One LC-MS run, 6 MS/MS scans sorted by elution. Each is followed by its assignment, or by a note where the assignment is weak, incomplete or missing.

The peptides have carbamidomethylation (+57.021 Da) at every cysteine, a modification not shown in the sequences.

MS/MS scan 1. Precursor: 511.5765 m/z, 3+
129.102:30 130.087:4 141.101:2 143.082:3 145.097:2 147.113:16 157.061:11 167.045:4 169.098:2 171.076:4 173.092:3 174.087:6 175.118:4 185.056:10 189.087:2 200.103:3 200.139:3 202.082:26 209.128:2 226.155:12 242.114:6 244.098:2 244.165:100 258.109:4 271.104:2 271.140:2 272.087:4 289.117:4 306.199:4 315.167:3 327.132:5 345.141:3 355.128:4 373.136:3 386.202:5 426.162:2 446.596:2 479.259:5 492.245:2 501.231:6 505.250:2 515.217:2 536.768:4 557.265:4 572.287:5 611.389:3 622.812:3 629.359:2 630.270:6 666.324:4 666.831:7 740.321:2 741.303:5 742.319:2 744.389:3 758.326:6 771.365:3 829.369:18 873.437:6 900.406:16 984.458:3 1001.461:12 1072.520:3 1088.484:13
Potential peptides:
#1 SNSTAAQEDAKADPK (confidence 0.99)
Modifications: none | Protein: Zinc finger protein 185 (ZNF185, O15231) | Species: Homo sapiens | Order not shown by the fragments: S1-N2, A6-Q7, A10-D13
Peak identities: 129.102 is y1-H2O, 130.087 is y1-NH3, 143.082 is internal AA, 145.097 is internal TA-CO, 147.113 is y1, 171.076 is internal ST-H2O, 173.092 is internal TA, 174.087 is a2, 185.056 is b2-NH3, 189.087 is internal ST, 200.103 is internal AQ, 200.139 is internal AK, 202.082 is b2, 226.155 is y2-H2O, 244.165 is y2, 258.109 is internal QE, 271.104 is b3-H2O, 271.140 is internal AAQ, 272.087 is b3-NH3, 289.117 is b3, 315.167 is internal DAK, 373.136 is b4-NH3, 386.202 is internal DAKA, 492.245 is y9-H2O²⁺, 515.217 is b6-NH3, 536.768 is y10²⁺, 572.287 is y11²⁺, 622.812 is y12²⁺, 629.359 is y6, 666.324 is y13²⁺, 666.831 is y13²⁺+i, 744.389 is y7, 873.437 is y8, 984.458 is y9-NH3, 1072.520 is y10

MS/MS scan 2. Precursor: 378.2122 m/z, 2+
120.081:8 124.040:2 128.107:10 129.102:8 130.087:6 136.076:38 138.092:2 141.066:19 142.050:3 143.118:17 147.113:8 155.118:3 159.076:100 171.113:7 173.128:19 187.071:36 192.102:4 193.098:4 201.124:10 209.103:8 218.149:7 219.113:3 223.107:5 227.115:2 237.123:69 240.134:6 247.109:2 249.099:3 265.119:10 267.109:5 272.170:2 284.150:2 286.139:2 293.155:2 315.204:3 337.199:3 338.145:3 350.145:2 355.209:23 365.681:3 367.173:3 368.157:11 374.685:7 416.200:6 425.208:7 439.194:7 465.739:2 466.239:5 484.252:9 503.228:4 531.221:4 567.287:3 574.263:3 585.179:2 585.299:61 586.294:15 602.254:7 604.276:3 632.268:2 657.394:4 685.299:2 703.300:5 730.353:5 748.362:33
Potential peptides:
#1 GLQGAGPR (confidence 0.45)
Peak identities: 143.118 is a2, 171.113 is b2, 192.102 is y4-NH3²⁺, 272.170 is y2, 293.155 is y6²⁺, 466.239 is b6-H2O, 484.252 is b6, 585.299 is y6

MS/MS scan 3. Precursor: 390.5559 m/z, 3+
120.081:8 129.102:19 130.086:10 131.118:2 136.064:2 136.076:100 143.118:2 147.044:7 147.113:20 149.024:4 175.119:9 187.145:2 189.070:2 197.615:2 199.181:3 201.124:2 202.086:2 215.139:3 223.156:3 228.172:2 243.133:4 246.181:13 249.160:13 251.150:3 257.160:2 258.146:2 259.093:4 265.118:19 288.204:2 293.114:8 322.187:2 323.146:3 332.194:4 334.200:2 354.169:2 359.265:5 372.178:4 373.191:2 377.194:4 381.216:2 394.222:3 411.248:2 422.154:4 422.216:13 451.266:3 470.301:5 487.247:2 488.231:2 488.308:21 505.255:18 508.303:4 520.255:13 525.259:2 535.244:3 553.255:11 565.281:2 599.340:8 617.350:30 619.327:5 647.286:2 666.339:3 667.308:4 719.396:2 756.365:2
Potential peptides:
#1 HIISPNPHVR (confidence 0.90)
Modifications: none | Protein: Proteasome adapter and scaffold protein ECM29 (ECPAS, Q5VYK3) | Species: Homo sapiens | Order not shown by the fragments: H1-I2, I3-S4, P5-N6, H8-V9
Peak identities: 175.119 is y1, 197.615 is y3-NH3²⁺, 223.156 is a2, 251.150 is b2, 257.160 is y2-NH3, 394.222 is y3-NH3, 411.248 is y3, 451.266 is b4, 508.303 is y4, 719.396 is y6

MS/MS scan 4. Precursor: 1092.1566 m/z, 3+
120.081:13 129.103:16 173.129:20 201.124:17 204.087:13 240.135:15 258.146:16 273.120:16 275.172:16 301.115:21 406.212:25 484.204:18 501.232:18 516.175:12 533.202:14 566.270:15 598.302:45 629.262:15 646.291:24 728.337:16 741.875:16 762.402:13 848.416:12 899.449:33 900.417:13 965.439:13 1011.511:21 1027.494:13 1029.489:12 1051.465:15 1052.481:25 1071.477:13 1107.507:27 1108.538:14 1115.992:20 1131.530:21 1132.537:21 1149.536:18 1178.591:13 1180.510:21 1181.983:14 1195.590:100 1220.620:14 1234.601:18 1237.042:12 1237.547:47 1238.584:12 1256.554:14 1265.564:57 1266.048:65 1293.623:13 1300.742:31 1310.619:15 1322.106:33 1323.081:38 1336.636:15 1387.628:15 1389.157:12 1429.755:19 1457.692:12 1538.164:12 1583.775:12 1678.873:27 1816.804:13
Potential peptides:
#1 VTGNEMLGLEEGDLEDDFDPAQHDQLMQK (confidence 0.99)
Modifications: none | Protein: Protein KRI1 homolog (KRI1, Q8N9T8) | Species: Homo sapiens | Order not shown by the fragments: V1-T2, N4-E5, G12-D13, E15-D17, P20-A21, H23-L26, Q28-K29
Peak identities: 120.081 is immonium F, 129.103 is y1-H2O, 173.129 is a2, 201.124 is b2, 240.135 is b3-H2O, 258.146 is b3, 273.120 is internal TGN, 275.172 is y2, 301.115 is internal GNE, 406.212 is y3, 484.204 is b5-NH3, 501.232 is b5, 598.302 is y10²⁺, 728.337 is b7-NH3, 899.449 is y7, 965.439 is y16²⁺, 1027.494 is y8, 1051.465 is y18²⁺, 1115.992 is y19²⁺, 1180.510 is y20²⁺, 1195.590 is y10, 1237.042 is y21²⁺, 1256.554 is y22-H2O²⁺, 1265.564 is y22²⁺, 1310.619 is y11, 1322.106 is y23²⁺, 1387.628 is y24²⁺, 1457.692 is y12, 1816.804 is y15

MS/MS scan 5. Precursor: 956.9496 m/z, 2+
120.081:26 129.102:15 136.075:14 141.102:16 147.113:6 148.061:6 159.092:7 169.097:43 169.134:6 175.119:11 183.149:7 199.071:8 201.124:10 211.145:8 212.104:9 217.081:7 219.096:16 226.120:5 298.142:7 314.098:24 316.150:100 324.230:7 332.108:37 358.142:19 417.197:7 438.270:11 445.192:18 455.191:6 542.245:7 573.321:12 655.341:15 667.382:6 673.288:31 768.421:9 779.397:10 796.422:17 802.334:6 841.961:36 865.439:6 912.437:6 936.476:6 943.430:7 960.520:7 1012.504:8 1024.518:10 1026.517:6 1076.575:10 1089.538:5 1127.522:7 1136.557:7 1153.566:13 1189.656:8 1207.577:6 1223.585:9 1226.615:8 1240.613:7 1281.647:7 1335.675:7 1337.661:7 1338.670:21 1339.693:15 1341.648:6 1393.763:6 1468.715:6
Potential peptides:
#1 DTDIPLLNTQEPMEPAE (confidence 0.99)
Modifications: none | Protein: CUB domain-containing protein 1 (CDCP1, Q9H5V8) | Species: Homo sapiens | Order not shown by the fragments: D1-T2, N8-Q10
Peak identities: 141.102 is internal PA-CO, 148.061 is y1, 169.097 is internal PA, 183.149 is internal IP-CO, 199.071 is b2-H2O, 211.145 is internal IP, 217.081 is b2, 219.096 is y2, 298.142 is y3-H2O, 314.098 is b3-H2O, 316.150 is y3, 324.230 is internal IPL, 332.108 is b3, 358.142 is internal EPM, 417.197 is a4, 438.270 is internal PLLN, 445.192 is b4, 542.245 is b5, 655.341 is b6, 667.382 is internal PLLNTQ, 673.288 is y6, 768.421 is b7, 802.334 is y7, 865.439 is b8-NH3, 1223.585 is b11-NH3, 1240.613 is b11, 1337.661 is b12, 1468.715 is b13

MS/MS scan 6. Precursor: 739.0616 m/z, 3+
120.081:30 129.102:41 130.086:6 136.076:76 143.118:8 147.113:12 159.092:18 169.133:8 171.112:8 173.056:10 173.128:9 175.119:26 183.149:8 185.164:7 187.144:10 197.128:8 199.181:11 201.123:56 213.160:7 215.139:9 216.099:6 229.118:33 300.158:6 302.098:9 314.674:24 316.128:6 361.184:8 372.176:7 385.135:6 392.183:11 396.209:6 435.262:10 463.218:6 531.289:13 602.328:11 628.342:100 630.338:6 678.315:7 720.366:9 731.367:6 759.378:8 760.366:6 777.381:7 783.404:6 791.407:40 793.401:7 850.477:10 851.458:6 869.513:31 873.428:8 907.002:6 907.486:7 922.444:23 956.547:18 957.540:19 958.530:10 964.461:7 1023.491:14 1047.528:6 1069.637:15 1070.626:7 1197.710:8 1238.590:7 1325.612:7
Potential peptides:
#1 DGETLEELMKLSPEELLLR (confidence 0.90)
Modifications: none | Protein: Plastin-3 (PLS3, P13797) | Species: Homo sapiens | Order not shown by the fragments: D1-G2, E6-M9, P13-L18
Peak identities: 173.056 is b2, 175.119 is y1, 302.098 is b3, 385.135 is b4-H2O, 435.262 is y7²⁺, 850.477 is y14²⁺, 869.513 is y7, 907.002 is y15²⁺, 956.547 is y8, 957.540 is y16²⁺, 1069.637 is y9, 1197.710 is y10

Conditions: The biological source of the sample is Homo sapiens. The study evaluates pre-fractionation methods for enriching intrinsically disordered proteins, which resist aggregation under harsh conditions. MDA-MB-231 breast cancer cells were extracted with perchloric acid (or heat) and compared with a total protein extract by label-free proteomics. Sample details: strain: MDA-MB-231; material: cells; health: breast adenocarcinoma; medium: DMEM with 10% fetal bovine serum. Cleaved with trypsin. Instrument and fragmentation method: Orbitrap Exploris 240, HCD.